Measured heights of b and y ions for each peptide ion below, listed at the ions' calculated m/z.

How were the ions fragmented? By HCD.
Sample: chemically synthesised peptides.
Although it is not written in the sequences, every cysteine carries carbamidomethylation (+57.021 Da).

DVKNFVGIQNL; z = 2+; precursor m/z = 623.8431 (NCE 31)
<peaks>
    1032.58 ... 26 "y9"
    1001.54 ... 23 "b9"
    873.48 ... 49 "b8"
    760.40 ... 39 "b7"
    703.38 ... 30 "b6"
    604.31 ... 22 "b5"
    544.31 ... 22 "y5"
    374.20 ... 51 "y3"
    246.14 ... 100 "y2"
    132.10 ... 35 "y1"
</peaks>

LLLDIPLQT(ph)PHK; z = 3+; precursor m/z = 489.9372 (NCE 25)
<peaks>
    1128.54 ... 5 "y9"
    1013.52 ... 5 "y8"
    900.43 ... 100 "y7"
    803.38 ... 5 "y6"
    690.30 ... 7 "y5"
    677.86 ... 9 "y11^2"
    665.42 ... 1 "b6"
    621.32 ... 47 "y10^2"
    568.37 ... 4 "b5"
    564.78 ... 10 "y9^2"
    562.24 ... 3 "y4"
    507.26 ... 31 "y8^2"
    455.29 ... 11 "b4"
    450.72 ... 99 "y7^2"
    381.22 ... 7 "y3"
    340.26 ... 3 "b3"
    227.18 ... 55 "b2"
    147.11 ... 3 "y1"
</peaks>

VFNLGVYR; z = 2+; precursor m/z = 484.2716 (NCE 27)
<peaks>
    868.47 ... 21 "y7"
    721.40 ... 100 "y6"
    607.36 ... 28 "y5"
    494.27 ... 73 "y4"
    474.27 ... 3 "b4"
    437.25 ... 6 "y3"
    434.74 ... 4 "y7^2"
    361.19 ... 32 "b3"
    338.18 ... 8 "y2"
    247.14 ... 36 "b2"
    175.12 ... 5 "y1"
</peaks>

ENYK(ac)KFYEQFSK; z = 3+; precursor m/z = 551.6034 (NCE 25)
<peaks>
    948.45 ... 17 "y7"
    801.38 ... 100 "y6"
    762.38 ... 16 "y11^2"
    705.36 ... 69 "b5"
    638.31 ... 93 "y5"
    623.83 ... 26 "y9^2"
    509.27 ... 31 "y4"
    401.19 ... 21 "y6^2"
    381.21 ... 19 "y3"
    244.09 ... 5 "b2"
    234.14 ... 15 "y2"
    147.11 ... 5 "y1"
</peaks>